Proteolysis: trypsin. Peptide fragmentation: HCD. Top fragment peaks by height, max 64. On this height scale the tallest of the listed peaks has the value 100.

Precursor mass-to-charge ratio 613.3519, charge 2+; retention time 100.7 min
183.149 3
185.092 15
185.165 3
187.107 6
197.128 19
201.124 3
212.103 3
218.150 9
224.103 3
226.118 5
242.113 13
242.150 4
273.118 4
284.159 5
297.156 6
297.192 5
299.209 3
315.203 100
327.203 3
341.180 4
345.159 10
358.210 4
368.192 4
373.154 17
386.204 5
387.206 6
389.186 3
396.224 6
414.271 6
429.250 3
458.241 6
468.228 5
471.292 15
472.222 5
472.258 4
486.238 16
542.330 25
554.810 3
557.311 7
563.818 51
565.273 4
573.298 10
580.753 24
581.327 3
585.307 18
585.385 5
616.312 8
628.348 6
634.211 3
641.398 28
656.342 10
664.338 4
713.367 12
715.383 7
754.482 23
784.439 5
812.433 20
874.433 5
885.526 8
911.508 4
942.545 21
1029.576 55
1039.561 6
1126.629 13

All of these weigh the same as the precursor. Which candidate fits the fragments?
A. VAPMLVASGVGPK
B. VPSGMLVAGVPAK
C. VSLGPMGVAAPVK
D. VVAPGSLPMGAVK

B, that is, VPSGMLVAGVPAK. Matched fragment ions of the b and y series: 2 for A, 19 for B, 7 for C and 3 for D.

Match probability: 99%
Interpreted peaks: [(185.092, "internal PS"), (197.128, "b2"), (201.124, "y2-NH3"), (218.150, "y2"), (224.103, "internal PSG-H2O"), (242.113, "internal PSG"), (284.159, "b3"), (297.192, "y3-H2O"), (315.203, "y3"), (327.203, "internal VAGV"), (341.180, "b4"), (373.154, "internal PSGM"), (389.186, "internal SGML"), (414.271, "y4"), (471.292, "y5"), (472.222, "b5"), (486.238, "internal PSGML"), (542.330, "y6"), (554.810, "y12-H2O²⁺"), (557.311, "a6"), (563.818, "y12²⁺"), (585.307, "b6"), (641.398, "y7"), (754.482, "y8"), (784.439, "a9"), (812.433, "b9"), (885.526, "y9"), (911.508, "b10"), (942.545, "y10"), (1029.576, "y11"), (1126.629, "y12")]